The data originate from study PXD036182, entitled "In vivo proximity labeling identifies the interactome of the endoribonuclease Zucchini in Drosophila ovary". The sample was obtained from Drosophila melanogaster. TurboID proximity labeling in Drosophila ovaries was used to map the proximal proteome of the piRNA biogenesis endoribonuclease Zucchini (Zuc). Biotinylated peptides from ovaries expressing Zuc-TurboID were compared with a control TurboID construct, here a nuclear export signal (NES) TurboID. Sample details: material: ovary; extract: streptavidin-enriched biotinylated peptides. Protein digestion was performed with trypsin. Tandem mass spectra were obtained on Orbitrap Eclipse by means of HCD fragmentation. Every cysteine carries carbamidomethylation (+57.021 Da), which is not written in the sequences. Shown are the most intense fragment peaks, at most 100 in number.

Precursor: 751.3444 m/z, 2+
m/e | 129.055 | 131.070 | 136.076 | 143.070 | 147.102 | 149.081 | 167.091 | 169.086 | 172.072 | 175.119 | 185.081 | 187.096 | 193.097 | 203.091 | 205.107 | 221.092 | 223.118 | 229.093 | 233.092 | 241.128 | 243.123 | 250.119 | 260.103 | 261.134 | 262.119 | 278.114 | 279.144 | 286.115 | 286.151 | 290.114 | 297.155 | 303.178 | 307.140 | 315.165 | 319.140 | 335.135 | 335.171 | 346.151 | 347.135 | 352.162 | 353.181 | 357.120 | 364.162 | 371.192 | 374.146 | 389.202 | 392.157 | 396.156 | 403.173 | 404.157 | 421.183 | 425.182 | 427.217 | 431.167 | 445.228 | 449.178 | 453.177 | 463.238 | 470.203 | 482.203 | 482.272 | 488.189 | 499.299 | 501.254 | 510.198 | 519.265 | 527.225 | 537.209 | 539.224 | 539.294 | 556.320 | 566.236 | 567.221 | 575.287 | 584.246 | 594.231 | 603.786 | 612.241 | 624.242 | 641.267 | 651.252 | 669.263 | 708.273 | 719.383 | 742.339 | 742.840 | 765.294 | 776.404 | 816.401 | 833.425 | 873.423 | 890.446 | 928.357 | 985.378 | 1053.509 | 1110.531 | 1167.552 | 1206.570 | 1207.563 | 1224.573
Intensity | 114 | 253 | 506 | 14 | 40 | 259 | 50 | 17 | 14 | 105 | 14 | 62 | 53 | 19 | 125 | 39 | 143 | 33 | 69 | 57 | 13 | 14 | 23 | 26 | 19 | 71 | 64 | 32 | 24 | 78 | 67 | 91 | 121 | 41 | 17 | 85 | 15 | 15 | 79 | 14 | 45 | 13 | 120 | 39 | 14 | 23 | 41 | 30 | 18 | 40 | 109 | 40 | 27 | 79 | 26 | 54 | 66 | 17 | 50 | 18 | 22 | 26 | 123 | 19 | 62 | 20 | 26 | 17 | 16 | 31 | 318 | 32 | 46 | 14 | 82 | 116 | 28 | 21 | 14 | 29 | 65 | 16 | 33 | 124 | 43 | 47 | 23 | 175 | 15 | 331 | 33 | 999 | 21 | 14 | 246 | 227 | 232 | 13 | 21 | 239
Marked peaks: immonium Y at 136.076, int(GGG) at 172.072, y1 at 175.119, int(GY-CO) at 193.097, int(GY) at 221.092, a3 at 250.119, b3-H2O at 260.103, b3 at 278.114, y2-NH3 at 286.151, y2 at 303.178, a4 at 307.140, b4 at 335.135, a5 at 364.162, b5-H2O at 374.146, b5 at 392.157, a6 at 421.183, b6-H2O at 431.167, b6 at 449.178, y4-NH3 at 482.272, y4 at 499.299, y5-NH3 at 539.294, y5 at 556.320, a7 at 584.246, b7-H2O at 594.231, b7 at 612.241, a8 at 641.267, b8-H2O at 651.252, b8 at 669.263, b9-H2O at 708.273, y6 at 719.383, precursor-H2O++ at 742.339, precursor-H2O++ M+1 at 742.840, b10-H2O at 765.294, y7 at 776.404, y8-NH3 at 816.401, y8 at 833.425, y9-NH3 at 873.423, y9 at 890.446, b11-H2O at 928.357, b12-H2O at 985.378, y10 at 1053.509, y11 at 1110.531, y12 at 1167.552, y13 at 1224.573
Candidate sequences:
1) GGYGGGYGGGYGPVQR [very high, 99%]
Chemical formula: C66H92N20O21
Calculated mass: 1500.6746 Da
Precursor error: -0.2 ppm
Matched intensity: 67%
Cleavages seen: 12 of 15
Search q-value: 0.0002
Source protein: Chorion protein S15 (Cp15, P07185)
Position in protein: 26-41
Measured neutral mass: 1500.674 Da
Order taken from the database: G1-Y3, P13-V14